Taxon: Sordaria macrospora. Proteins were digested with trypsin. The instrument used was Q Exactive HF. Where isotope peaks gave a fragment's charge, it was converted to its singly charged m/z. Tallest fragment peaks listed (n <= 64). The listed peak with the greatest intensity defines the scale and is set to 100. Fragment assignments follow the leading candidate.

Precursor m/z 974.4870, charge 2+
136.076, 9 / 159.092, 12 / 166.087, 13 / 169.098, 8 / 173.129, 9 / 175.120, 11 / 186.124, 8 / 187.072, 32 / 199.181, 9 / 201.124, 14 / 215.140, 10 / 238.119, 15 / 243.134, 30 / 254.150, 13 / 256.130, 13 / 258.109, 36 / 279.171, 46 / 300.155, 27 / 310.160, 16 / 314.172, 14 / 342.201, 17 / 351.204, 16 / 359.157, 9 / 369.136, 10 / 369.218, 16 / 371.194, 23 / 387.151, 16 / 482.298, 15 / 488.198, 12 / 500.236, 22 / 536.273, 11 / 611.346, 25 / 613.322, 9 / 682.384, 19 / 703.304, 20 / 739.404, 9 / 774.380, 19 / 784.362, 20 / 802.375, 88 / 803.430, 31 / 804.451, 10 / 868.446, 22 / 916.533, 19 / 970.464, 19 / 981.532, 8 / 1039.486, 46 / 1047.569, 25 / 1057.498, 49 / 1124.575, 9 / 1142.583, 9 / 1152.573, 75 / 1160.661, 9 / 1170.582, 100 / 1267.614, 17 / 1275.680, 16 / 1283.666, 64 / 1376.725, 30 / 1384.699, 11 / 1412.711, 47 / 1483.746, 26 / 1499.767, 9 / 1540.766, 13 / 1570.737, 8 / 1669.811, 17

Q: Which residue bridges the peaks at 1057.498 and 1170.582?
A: Here the gap is 113.084, a match for leucine or isoleucine (L/I) with its residue mass of 113.084.

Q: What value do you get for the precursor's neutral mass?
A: The m/z less the proton mass (1.00728), all multiplied by 2, is 1946.959 Da.

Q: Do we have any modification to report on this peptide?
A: No, none to report.

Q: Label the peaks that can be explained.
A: 159.092 (Imm-W) | 166.087 (y1) | 169.098 (internal-PA) | 173.129 (internal-SI-CO) | 187.072 (internal-EG) | 201.124 (internal-SI) | 215.140 (internal-IE-CO) | 238.119 (internal-PAS-H2O) | 243.134 (internal-IE) | 256.130 (internal-PAS) | 258.109 (internal-EAG) | 279.171 (y2) | 300.155 (internal-GEL) | 314.172 (internal-IEA) | 359.157 (internal-GSDV) | 371.194 (internal-IEAG) | 387.151 (internal-EAGE) | 482.298 (internal-PASII) | 536.273 (y5) | 611.346 (internal-PASIIE) | 703.304 (b6) | 774.380 (a7) | 784.362 (b7-H2O) | 802.375 (b7) | 970.464 (b9) | 1039.486 (b10-H2O) | 1057.498 (b10) | 1142.583 (a11) | 1152.573 (b11-H2O) | 1170.582 (b11) | 1283.666 (b12) | 1412.711 (b13) | 1483.746 (b14) | 1540.766 (b15) | 1669.811 (b16)

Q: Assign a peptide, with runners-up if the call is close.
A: {"KWEGSDVPASIIEAGELF": "confident"}

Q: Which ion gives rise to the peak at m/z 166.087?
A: The peak at m/z 166.087 is assigned to y1, which represents the last residue (F), charge 1+.

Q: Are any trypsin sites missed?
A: 1; cleavage was missed after K1.